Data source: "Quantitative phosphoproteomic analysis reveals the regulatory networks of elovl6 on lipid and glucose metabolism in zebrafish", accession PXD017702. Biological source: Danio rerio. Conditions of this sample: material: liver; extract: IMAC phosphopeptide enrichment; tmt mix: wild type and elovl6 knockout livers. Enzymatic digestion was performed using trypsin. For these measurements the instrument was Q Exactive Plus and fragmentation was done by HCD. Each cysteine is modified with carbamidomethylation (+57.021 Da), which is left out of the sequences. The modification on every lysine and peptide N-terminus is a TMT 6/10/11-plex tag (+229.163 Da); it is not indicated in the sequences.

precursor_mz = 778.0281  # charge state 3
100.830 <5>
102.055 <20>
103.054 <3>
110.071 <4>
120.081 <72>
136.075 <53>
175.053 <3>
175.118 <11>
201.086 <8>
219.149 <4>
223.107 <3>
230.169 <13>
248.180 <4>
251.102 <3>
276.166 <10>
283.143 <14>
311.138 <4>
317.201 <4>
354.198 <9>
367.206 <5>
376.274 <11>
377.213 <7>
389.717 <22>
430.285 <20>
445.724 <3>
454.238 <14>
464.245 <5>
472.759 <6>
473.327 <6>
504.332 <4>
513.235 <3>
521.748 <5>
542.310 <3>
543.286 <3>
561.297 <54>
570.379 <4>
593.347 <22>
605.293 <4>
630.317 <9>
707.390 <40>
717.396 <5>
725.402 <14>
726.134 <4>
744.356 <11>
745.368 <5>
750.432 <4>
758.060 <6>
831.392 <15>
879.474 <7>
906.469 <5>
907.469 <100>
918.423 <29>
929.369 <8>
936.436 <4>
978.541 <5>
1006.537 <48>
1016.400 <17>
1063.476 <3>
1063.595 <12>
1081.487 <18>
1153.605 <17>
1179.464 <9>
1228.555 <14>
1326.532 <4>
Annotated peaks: 175.12 y1 | 276.17 y2 | 377.21 y3 | 464.25 y4 | 561.30 y5 | 929.37 y8 | 1016.40 y9 | 1179.46 y10 | 1326.53 y11 | 317.20 b1 | 430.29 b2 | 593.35 b3 | 707.39 b4 | 907.47 b6 | 1006.54 b7 | 1153.61 b8 | 543.29 y5-H2O | 630.32 y6-H3PO4 | 744.36 y7-H3PO4 | 831.39 y8-H3PO4 | 918.42 y9-H3PO4 | 1081.49 y10-H3PO4 | 1228.56 y11-H3PO4 | 879.47 a6 | 978.54 a7 | 745.37 parent-H3PO4³⁺ | 201.09 internal AE | 223.11 internal YS-CO | 251.10 internal YS | 283.14 internal FY-CO | 311.14 internal FY | 102.06 imm. E | 120.08 imm. F | 136.08 imm. Y | 230.17 tag ion
Best candidate: SLYNAEVFYSSNS[+79.9663]PSTTR (almost certain, 99%)
Chemical formula: C96[13C]4H152N24[15N]O37P | Error: +0.1 ppm | Bonds covered: 14 of 17 | Protein match: Low density lipoprotein receptor-related protein 5 (lrp5, F1QTJ4) | Location: 1509-1526 | Neutral mass: 2331.062 Da | Order not fixed by the main ion series: A5-E6, S11-S13